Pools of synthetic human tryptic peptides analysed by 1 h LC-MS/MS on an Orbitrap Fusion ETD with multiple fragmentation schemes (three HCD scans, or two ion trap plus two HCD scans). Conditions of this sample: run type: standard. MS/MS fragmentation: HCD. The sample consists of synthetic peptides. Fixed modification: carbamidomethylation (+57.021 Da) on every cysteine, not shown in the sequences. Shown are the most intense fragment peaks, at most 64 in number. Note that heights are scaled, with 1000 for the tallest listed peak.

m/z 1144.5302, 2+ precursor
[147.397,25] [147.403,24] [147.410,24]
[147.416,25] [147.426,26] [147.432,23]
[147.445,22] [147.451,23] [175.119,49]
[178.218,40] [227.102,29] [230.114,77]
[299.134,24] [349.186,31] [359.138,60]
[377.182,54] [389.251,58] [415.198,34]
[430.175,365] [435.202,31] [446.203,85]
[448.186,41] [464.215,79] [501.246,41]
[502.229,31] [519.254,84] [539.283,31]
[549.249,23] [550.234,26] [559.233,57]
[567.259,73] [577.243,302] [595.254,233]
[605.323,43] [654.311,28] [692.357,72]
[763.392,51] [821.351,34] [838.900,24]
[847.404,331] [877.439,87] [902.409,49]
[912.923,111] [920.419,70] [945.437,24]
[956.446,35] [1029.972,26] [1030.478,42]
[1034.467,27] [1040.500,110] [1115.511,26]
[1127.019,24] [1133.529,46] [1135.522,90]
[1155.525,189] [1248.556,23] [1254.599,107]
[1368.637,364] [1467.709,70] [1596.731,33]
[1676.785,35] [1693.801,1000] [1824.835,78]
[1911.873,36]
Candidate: TGAFSMPEVNVDYNASSETLR
ID confidence: 0.99
Error: +1.4 ppm
Order taken from the database: T1-A3, P7-E8, S17-E18, T19-L20
Fragment ions: 175.119 (y1), 227.102 (internal PE), 230.114 (b3), 349.186 (a4), 377.182 (b4), 389.251 (y3), 446.203 (b5-H2O), 464.215 (b5), 539.283 (internal PEVNV), 567.259 (a6), 577.243 (b6-H2O), 595.254 (b6), 605.323 (y5), 654.311 (internal PEVNVD), 692.357 (y6), 763.392 (y7), 821.351 (b8), 838.900 (y15-NH3++), 847.404 (y15++), 877.439 (y8), 902.409 (b9-H2O), 912.923 (y16++), 920.419 (b9), 956.446 (y17++), 1029.972 (y18++), 1030.478 (y18++ isotope), 1034.467 (b10), 1040.500 (y9), 1115.511 (b11-H2O), 1133.529 (b11), 1135.522 (precursor-H2O++), 1155.525 (y10), 1248.556 (b12), 1254.599 (y11), 1368.637 (y12), 1467.709 (y13), 1676.785 (y15-NH3), 1693.801 (y15), 1824.835 (y16), 1911.873 (y17)